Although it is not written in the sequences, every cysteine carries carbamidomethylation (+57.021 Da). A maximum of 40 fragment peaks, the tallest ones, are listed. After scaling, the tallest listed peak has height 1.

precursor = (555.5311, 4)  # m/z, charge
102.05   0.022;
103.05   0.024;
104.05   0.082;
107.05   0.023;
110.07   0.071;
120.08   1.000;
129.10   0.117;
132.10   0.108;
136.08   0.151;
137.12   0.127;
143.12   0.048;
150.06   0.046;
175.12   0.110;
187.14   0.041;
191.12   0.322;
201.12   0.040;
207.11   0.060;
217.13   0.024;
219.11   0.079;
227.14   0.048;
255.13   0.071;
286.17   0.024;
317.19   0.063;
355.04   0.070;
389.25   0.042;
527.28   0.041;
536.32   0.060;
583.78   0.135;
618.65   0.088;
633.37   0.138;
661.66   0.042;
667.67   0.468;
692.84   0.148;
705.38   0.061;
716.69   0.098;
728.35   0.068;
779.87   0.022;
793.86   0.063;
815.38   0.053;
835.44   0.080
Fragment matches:
Imm-E	102.05
Imm-M	104.05
Imm-F	120.08
y(1)	175.12
a(2)	191.12
b(2)	219.11
y(5)^2	317.19
y(3)	389.25
y(4)	536.32
y(15)^3	618.65
y(5)	633.37
y(16)^3	667.67
b(11)^2	692.84
y(11)^2	705.38
y(17)^3	716.69
b(12)^2	728.35
b(13)^2	793.86
y(7)	835.44
Shortlist:
- AFFSEVERRFDAMPFTLR, near certain, 99%
Error: -1.8 ppm | Share of listed intensity explained: 68% | Protein: Proliferation-associated protein 2G4 (PA2G4, Q9UQ80) | Protein positions: 264-281 | Organism: Homo sapiens | Neutral mass: 2218.095 Da | Order not fixed by the main ion series: S4-E7, R8-D11, T16-L17

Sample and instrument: The sample material stems from Homo sapiens. Conditions of this sample: material: cell lysate; method: SILAC, Q Exactive; silac pair: MCF-10A vs MCF-7. Cleaved with trypsin. Frag. method: HCD.